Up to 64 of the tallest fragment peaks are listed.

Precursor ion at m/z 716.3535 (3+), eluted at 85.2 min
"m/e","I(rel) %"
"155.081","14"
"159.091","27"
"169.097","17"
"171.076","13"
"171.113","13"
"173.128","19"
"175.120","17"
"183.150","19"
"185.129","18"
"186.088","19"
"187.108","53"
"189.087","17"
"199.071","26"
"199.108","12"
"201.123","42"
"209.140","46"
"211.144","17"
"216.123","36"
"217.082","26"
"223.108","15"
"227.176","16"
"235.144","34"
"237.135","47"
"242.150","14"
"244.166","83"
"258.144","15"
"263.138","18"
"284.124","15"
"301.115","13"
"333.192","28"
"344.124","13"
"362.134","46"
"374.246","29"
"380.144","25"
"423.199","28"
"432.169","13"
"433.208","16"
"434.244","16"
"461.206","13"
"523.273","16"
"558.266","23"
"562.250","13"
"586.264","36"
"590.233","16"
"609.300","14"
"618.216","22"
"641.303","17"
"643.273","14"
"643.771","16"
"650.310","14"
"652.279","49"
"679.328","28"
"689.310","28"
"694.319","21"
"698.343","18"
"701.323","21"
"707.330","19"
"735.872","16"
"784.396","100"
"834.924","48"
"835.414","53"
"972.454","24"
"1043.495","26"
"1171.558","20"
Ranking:
1. ESYVTPLK(cm)QAHNASETWK	leaning
Neutral mass: 2146.039 Da
Fragment annotation: 333.192 y(2)+, 434.244 y(3)+, 650.310 y(5)+, 972.454 y(8)+, 1043.495 y(9)+, 1171.558 y(10)+, 679.328 y(11)++, 735.872 y(12)++, 784.396 y(13)++, 834.924 y(14)++, 217.082 b(2)+, 380.144 b(3)+, 199.071 b(2)-H2O+, 362.134 b(3)-H2O+, 461.206 b(4)-H2O+, 562.250 b(5)-H2O+, 189.087 a(2)+, 159.091 imm(W)

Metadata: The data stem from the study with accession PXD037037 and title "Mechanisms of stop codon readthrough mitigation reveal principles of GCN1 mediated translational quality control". Organisms in this study: Caenorhabditis elegans and Homo sapiens. Protein cleavage by trypsin. Mass spectrometer: Q Exactive HF. Fragmentation method: HCD.